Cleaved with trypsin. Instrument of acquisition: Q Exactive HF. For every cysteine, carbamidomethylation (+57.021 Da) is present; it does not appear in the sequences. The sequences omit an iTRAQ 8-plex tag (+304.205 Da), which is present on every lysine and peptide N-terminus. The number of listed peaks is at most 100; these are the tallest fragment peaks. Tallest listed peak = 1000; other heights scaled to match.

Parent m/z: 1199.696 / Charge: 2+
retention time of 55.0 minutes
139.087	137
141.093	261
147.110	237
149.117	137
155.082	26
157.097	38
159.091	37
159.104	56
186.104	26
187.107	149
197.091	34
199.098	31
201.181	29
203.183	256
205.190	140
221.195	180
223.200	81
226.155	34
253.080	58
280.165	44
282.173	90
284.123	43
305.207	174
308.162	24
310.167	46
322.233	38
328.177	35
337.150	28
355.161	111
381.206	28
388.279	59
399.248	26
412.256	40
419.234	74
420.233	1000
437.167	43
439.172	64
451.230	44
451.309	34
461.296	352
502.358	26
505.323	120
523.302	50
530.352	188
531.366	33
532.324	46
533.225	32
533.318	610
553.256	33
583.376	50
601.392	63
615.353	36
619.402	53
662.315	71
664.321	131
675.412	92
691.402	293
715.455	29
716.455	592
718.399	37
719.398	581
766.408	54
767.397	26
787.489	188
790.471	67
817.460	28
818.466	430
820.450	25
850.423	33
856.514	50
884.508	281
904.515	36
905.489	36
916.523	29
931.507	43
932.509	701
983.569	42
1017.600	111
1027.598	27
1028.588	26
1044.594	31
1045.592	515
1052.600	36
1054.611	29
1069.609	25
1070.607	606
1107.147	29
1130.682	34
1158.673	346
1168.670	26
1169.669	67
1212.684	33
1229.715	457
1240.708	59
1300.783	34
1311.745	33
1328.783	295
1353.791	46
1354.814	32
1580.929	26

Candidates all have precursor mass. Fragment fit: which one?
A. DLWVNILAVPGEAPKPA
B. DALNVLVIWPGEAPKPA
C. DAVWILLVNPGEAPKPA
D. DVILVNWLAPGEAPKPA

DLWVNILAVPGEAPKPA, option A.

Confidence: almost certain, 99%
What each peak is:
| m/z | ion |
|---|---|
| 155.082 | int(PG) |
| 159.091 | W immonium |
| 187.107 | y2+ |
| 284.123 | int(PGE) |
| 355.161 | int(PGEA) |
| 420.233 | b1+ |
| 502.358 | int(PK-CO) |
| 505.323 | a2+ |
| 530.352 | int(PK) |
| 533.318 | b2+ |
| 601.392 | y3-H2O+ |
| 619.402 | y3+ |
| 691.402 | a3+ |
| 716.455 | y4+ |
| 719.398 | b3+ |
| 787.489 | y5+ |
| 790.471 | a4+ |
| 818.466 | b4+ |
| 884.508 | int(PGEAPK) |
| 904.515 | a5+ |
| 916.523 | y6+ |
| 932.509 | b5+ |
| 1017.600 | a6+ |
| 1045.592 | b6+ |
| 1052.600 | y8-H2O+ |
| 1070.607 | y8+ |
| 1130.682 | a7+ |
| 1158.673 | b7+ |
| 1169.669 | y9+ |
| 1212.684 | b8-NH3+ |
| 1229.715 | b8+ |
| 1240.708 | y10+ |
| 1300.783 | a9+ |
| 1311.745 | b9-NH3+ |
| 1328.783 | b9+ |
| 1353.791 | y11+ |
| 1580.929 | y13+ |